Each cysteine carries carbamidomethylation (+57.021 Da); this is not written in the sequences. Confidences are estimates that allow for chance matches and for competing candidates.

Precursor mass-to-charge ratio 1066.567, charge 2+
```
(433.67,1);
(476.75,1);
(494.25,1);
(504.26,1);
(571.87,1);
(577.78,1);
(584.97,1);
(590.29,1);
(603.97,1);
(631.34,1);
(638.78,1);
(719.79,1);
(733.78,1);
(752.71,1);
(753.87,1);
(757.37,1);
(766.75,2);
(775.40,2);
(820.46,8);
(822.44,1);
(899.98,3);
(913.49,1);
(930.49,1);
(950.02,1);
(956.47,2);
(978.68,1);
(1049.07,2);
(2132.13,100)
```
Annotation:
y8	820.46
y17 2+	899.98
b9	956.47
b8-H2O	775.40
precursor	2132.13
Sequences that fit:
- FSVTSLASYEVKPGLTAYAK	60%
Neutral mass: 2131.119 Da

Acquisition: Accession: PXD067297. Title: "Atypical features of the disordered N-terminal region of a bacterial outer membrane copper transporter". The sample was obtained from Caulobacter vibrioides NA1000. Sample conditions: strain: NA1000; medium: PYE. The protease used was trypsin. Instrument of acquisition: timsTOF Pro.